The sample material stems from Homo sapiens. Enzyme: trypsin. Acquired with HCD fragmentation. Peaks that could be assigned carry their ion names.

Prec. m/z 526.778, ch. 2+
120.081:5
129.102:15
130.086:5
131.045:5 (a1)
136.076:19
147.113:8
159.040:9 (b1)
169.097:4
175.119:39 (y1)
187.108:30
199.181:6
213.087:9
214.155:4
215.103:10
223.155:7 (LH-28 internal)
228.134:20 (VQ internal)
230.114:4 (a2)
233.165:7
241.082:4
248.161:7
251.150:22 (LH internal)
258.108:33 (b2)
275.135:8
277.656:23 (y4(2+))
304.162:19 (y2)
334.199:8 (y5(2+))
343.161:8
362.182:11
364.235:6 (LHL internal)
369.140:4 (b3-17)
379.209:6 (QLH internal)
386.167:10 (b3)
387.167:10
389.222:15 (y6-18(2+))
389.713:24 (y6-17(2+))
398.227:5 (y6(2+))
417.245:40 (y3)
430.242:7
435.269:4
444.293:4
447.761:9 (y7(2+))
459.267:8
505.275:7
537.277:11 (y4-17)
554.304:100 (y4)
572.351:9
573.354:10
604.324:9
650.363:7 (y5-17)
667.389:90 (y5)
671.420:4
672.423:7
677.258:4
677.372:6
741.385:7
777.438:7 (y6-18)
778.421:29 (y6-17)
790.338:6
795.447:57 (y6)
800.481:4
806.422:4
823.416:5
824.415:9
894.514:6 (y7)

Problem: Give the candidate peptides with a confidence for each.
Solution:
#1 [Carbamyl]-DVQLHLER (secure, 99%)

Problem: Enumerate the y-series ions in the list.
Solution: y1, y2, y3, y4, y5, y6 and y7.

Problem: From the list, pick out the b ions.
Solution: b1, b2 and b3.